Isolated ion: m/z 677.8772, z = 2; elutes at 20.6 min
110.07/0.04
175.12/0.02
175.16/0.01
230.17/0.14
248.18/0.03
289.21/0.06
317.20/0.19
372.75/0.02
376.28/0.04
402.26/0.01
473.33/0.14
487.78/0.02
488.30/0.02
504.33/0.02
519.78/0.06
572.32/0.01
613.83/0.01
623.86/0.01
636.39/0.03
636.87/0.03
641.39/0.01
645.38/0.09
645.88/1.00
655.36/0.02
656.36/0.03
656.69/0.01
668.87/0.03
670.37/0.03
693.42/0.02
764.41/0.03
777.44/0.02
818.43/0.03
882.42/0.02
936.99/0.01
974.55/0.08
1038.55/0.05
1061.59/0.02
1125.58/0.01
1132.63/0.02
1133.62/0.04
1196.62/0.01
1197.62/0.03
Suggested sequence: (tmt)-SPGTM(ox)YPK(tmt) - 99%
Mods: a TMT 6/10/11-plex tag on the N-terminus, oxidation on M5 and a TMT 6/10/11-plex tag on K8; Elemental formula: C55[13C]8H101N11[15N]2O17S; Error: +2.2 ppm; Cleavages seen: 5 of 7; Order taken from the database: P2-T4
Peaks accounted for: 230.17 (intact tag) | 289.21 (a1) | 317.20 (b1) | 376.28 (y1) | 473.33 (y2) | 487.78 (y7-CH4SO 2+) | 519.78 (y7 2+) | 572.32 (b4) | 636.39 (y3) | 645.88 (precursor-CH4SO 2+) | 655.36 (b5-CH4SO) | 668.87 (precursor-H2O 2+) | 818.43 (b6-CH4SO) | 882.42 (b6) | 974.55 (y7-CH4SO) | 1038.55 (y7)

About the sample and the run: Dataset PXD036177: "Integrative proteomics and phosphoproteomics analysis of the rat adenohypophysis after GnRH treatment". Sampled organism(s): Rattus norvegicus. Sample conditions: material: adenohypophysis; multiplexed conditions: negative control and GnRH (gonadorelin) treated. Protease for the digest: trypsin. Instrument: Q Exactive HF; fragmentation: HCD.